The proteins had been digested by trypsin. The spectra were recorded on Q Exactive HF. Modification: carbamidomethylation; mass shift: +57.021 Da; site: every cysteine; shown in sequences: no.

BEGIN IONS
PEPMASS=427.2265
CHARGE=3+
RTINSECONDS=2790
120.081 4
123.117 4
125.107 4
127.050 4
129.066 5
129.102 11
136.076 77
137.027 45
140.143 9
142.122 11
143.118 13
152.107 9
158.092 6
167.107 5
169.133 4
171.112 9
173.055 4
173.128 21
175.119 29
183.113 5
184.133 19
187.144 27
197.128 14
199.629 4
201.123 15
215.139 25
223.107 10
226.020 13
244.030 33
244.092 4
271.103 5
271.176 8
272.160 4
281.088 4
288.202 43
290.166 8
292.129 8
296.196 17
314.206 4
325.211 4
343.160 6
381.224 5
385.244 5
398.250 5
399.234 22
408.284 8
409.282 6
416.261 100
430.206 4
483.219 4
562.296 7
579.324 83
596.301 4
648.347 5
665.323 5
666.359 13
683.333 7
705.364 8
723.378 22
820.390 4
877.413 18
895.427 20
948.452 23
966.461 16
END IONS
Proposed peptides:
  LTVAGDGSYQLR (firm)
Modified residues: none
Theoretical neutral mass: 1278.6568 Da
Intensity explained: 75%
Backbone bonds with an ion: 9 of 11
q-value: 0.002
Neutral mass: 1278.658 Da
Peptide ends: one end was not made by the enzyme
Order not fixed by the main ion series: L1-T2, G5-D6
Peak annotations: 416.26 is y3, 579.32 is y4, 136.08 is Y immonium, 288.20 is y2, 175.12 is y1, 187.14 is a2, 215.14 is b2, 948.45 is y9-H2O, 399.23 is y3-NH3, 723.38 is y6, 173.13 is internal TV-CO, 895.43 is y8, 877.41 is y8-H2O, 296.20 is b3-H2O, 966.46 is y9, 201.12 is internal TV, 197.13 is b2-H2O, 666.36 is y5, 143.12 is internal VA-CO, 171.11 is internal VA, 292.13 is internal YQ, 290.17 is y4^2, 705.36 is y6-H2O, 271.18 is y2-NH3, 562.30 is y4-NH3, 683.33 is b8-H2O, 343.16 is internal VAGD, 158.09 is y1-NH3, 648.35 is y5-H2O, 385.24 is b4, 183.11 is internal TV-H2O, 398.25 is y3-H2O, 129.07 is internal AG, 820.39 is y7-H2O, 314.21 is b3, 596.30 is b7-H2O, 173.06 is internal GD, 244.09 is internal AGD, 272.16 is internal TVA